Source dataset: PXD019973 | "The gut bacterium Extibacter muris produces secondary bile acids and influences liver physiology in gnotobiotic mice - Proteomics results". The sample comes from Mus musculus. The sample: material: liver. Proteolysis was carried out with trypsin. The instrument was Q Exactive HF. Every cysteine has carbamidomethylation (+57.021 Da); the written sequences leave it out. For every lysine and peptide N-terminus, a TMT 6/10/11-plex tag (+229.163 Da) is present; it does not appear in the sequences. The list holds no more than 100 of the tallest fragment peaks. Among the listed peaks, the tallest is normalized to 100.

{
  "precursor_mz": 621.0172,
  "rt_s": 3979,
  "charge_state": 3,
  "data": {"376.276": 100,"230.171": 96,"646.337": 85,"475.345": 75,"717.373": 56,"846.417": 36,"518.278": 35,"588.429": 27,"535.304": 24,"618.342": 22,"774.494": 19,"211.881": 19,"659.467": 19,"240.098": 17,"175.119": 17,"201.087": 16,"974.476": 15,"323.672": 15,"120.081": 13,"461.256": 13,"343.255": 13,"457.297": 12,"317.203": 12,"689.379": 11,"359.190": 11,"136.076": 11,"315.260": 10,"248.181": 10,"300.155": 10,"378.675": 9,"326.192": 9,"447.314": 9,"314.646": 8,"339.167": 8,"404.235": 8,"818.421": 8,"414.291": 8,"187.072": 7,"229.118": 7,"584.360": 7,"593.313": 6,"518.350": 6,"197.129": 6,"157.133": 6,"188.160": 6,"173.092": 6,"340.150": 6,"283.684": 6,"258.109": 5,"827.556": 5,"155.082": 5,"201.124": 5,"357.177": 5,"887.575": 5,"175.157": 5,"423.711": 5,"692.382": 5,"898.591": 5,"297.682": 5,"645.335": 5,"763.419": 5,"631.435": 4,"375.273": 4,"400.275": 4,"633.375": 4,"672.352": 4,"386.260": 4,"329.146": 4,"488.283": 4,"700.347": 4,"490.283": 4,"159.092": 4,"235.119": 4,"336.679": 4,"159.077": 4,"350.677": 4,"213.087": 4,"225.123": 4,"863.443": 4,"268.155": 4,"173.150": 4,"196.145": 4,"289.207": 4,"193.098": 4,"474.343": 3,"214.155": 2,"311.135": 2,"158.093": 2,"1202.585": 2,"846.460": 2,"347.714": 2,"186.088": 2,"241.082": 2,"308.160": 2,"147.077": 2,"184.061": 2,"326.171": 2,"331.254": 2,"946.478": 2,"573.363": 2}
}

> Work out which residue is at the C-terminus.
Lysine, symbol K.

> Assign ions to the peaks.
[(376.28, "y1"), (230.17, "whole tag"), (646.34, "b5"), (475.35, "y2"), (717.37, "b6"), (846.42, "b7"), (518.28, "b4"), (588.43, "y3"), (618.34, "a5"), (774.49, "y5"), (659.47, "y4"), (240.10, "internal EQ-H2O"), (201.09, "internal AE"), (974.48, "b8"), (461.26, "b3"), (317.20, "b1"), (689.38, "a6"), (300.16, "internal LDA"), (404.24, "b2"), (818.42, "a7"), (187.07, "internal DA"), (229.12, "internal LD"), (173.09, "internal AE-CO"), (258.11, "internal EQ"), (201.12, "internal LD-CO"), (357.18, "internal QLD"), (887.58, "y6"), (692.38, "y11-NH3^2"), (329.15, "internal QAE"), (700.35, "b6-NH3"), (490.28, "a4"), (159.08, "internal DA-CO"), (289.21, "a1"), (311.14, "internal QAE-H2O"), (158.09, "internal GQ-CO"), (1202.59, "b10"), (186.09, "internal GQ"), (946.48, "a8")]

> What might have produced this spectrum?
{"SSGGQAEQLDALVK": "99%"}

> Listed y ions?
y1, y2, y3, y4, y5 and y6.

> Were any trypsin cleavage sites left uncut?
No missed sites.

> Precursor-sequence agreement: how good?
Compared with the calculated m/z (621.0192), the error amounts to -3.3 ppm.